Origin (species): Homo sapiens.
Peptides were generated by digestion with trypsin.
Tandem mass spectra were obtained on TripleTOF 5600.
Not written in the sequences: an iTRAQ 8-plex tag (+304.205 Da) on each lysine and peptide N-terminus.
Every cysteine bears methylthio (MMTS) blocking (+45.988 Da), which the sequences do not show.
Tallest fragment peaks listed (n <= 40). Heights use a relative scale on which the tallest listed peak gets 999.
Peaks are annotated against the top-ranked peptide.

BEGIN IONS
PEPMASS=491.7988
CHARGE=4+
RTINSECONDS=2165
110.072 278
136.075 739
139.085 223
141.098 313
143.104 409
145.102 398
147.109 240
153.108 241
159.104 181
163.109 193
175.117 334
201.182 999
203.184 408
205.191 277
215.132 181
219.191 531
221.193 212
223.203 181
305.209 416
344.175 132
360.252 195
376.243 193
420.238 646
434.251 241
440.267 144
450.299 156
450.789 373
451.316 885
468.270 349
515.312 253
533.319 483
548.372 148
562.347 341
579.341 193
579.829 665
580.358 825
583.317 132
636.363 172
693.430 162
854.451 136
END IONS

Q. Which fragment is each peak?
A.
* 136.075 = Y immonium
* 305.209 = cleaved tag
* 450.789 = b(2)++
* 451.316 = y(1)
* 468.270 = b(1)
* 515.312 = b(3)++
* 562.347 = y(2)-H2O
* 579.829 = b(4)++
* 580.358 = y(2)
* 636.363 = b(5)++
* 693.430 = y(3)

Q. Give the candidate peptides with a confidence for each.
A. YKEELIEK [almost certain]